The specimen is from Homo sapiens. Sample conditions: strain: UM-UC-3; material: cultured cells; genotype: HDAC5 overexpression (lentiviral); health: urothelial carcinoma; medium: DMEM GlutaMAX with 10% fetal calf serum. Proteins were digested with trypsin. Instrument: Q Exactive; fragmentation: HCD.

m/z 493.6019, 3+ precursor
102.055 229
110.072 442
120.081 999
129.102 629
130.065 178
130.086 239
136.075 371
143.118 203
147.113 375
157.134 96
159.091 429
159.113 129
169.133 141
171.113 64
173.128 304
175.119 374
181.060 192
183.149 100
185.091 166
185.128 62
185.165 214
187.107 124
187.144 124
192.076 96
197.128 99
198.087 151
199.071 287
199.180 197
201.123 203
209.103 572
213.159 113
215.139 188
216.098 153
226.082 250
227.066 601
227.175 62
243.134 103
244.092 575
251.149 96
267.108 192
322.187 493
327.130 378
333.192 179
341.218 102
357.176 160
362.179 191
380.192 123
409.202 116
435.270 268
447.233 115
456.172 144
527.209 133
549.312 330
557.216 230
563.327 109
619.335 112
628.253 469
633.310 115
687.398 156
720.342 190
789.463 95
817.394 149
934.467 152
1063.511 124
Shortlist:
  AHLLNIPSWNWK (prob. 99%)
Mods: none | Error: +0.6 ppm | Bond coverage: 10 of 11 | Species: Homo sapiens | Neutral mass: 1477.784 Da | Order not fixed by the main ion series: A1-H2
What each peak is: 147.113 [y1 +K] | 333.192 [y2 +W] | 447.233 [y3 +N] | 633.310 [y4 +W] | 720.342 [y5 +S] | 817.394 [y6 +P] | 409.202 [y6++] | 209.103 [b2 +AH] | 322.187 [b3 +L] | 435.270 [b4 +L] | 549.312 [b5 +N] | 129.102 [y1-H2O] | 130.086 [y1-NH3] | 341.218 [internal LLN] | 110.072 [H immonium] | 159.091 [W immonium]